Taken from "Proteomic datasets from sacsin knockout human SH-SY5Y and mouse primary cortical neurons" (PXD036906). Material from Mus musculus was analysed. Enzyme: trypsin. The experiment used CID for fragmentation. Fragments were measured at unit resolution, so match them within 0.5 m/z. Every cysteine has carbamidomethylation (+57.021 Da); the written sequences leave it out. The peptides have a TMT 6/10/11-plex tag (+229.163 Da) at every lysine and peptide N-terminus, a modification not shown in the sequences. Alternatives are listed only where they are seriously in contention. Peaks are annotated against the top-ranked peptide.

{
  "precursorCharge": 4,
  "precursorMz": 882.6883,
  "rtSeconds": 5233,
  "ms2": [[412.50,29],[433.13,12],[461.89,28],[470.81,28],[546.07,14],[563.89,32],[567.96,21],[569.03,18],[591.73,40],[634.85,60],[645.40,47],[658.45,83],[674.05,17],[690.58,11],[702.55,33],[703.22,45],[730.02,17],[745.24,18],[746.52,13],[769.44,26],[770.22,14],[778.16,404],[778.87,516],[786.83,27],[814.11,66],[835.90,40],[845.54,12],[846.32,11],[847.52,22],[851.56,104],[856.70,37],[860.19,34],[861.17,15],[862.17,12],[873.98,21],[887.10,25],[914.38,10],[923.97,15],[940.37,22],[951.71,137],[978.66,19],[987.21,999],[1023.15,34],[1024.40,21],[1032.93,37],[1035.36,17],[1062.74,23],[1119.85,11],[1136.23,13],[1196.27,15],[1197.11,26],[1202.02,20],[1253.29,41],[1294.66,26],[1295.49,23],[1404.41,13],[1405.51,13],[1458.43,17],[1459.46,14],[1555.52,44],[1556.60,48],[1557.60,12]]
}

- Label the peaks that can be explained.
  860.19 -> y7 | 1023.15 -> y8 | 1555.52 -> y13 | 778.87 -> y13^2+ | 1294.66 -> y22^2+ | 940.37 -> b6 | 470.81 -> b6^2+ | 563.89 -> b7^2+ | 645.40 -> b8^2+ | 786.83 -> b11^2+ | 851.56 -> b12^2+ | 951.71 -> b14^2+ | 987.21 -> b15^2+ | 658.45 -> b15^3+ | 1253.29 -> b20^2+ | 861.17 -> y7 isotope | 1556.60 -> y13 isotope

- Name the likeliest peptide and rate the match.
  HPYITVWYDPAEAEAPPPQIYDAQLEER - high, 99%

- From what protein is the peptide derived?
  Mitogen-activated protein kinase 9 (Mapk9, Q9WTU6), residues 318 to 345.

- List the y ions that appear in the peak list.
  y7, y8, y13 and y22.